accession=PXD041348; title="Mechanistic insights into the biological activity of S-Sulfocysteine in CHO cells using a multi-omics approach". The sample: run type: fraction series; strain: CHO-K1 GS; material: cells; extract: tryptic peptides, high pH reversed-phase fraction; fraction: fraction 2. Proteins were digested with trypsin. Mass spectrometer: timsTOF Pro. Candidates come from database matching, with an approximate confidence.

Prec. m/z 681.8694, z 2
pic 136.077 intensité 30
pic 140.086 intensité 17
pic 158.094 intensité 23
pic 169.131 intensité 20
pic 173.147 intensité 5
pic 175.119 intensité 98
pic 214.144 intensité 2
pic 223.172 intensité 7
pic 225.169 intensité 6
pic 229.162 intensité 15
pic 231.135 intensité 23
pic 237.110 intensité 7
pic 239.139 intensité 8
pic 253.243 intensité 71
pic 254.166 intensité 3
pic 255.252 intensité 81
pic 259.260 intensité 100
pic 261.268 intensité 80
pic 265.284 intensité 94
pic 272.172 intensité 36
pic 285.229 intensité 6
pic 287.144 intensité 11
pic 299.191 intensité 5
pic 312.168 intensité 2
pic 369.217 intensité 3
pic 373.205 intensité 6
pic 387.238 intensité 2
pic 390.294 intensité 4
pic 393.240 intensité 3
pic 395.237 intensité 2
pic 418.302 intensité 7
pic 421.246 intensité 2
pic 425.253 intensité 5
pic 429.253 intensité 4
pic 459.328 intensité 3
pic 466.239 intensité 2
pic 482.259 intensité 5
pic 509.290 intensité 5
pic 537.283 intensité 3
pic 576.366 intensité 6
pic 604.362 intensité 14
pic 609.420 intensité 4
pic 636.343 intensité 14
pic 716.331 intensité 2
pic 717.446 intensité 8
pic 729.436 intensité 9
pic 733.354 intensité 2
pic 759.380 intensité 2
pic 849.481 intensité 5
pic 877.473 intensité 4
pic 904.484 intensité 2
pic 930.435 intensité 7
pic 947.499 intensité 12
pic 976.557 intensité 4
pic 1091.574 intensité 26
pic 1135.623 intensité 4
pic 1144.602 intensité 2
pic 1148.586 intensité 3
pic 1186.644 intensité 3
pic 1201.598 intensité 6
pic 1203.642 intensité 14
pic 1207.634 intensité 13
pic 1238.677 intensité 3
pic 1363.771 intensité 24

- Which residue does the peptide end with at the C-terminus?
  R = arginine.

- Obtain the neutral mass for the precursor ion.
  It is 1361.724 Da, since (m/z − 1.00728) × 2 gives that value.

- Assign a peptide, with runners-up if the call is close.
  [TMTpro]-LGELC[Carbamidomethyl]VDPR 99%

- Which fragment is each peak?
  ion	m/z
y1	175.119
y2	272.172
b7	1091.574
y1-NH3	158.094
b3	604.362
b4	717.446
b1	418.302
a3	576.366
a5	849.481
b5	877.473
y6	759.380

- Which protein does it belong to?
  Protein MON2 homolog (Mon2, A0A8C2M3H0), residues 1027 to 1035; number of other genes with the same peptide: 1.

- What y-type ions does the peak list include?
  y1, y2 and y6.